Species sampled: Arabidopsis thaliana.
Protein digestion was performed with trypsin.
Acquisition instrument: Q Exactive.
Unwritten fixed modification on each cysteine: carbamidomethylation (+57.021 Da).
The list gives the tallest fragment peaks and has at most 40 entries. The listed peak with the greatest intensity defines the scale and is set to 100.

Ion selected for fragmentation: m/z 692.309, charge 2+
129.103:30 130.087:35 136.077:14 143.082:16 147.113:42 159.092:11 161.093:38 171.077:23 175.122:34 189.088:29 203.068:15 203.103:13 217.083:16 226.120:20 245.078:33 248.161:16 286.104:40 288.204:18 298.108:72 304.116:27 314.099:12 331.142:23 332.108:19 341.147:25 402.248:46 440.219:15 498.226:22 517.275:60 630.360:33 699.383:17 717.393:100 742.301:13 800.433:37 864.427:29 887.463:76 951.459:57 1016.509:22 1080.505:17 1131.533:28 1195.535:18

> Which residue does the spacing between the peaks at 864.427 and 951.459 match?
Difference 87.032, in line with serine (S) (residue mass 87.032).

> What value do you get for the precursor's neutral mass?
The neutral mass is 1382.603 Da, from (m/z − 1.00728) × 2.

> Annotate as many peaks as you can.
161.093 (a2), 171.077 (b2-H2O), 175.122 (y1), 189.088 (b2), 203.068 (internal SD), 217.083 (internal ES), 245.078 (internal DE), 286.104 (b3-H2O), 288.204 (y2), 304.116 (b3), 314.099 (internal SDE-H2O), 332.108 (internal SDE), 402.248 (y3), 517.275 (y4), 630.360 (y5), 699.383 (y6-H2O), 717.393 (y6), 800.433 (y7-CH4SO), 864.427 (y7), 887.463 (y8-CH4SO), 951.459 (y8), 1016.509 (y9-CH4SO), 1080.505 (y9), 1131.533 (y10-CH4SO), 1195.535 (y10)

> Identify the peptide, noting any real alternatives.
TSDESM[Oxidation]SIDNLR (confidence 99%)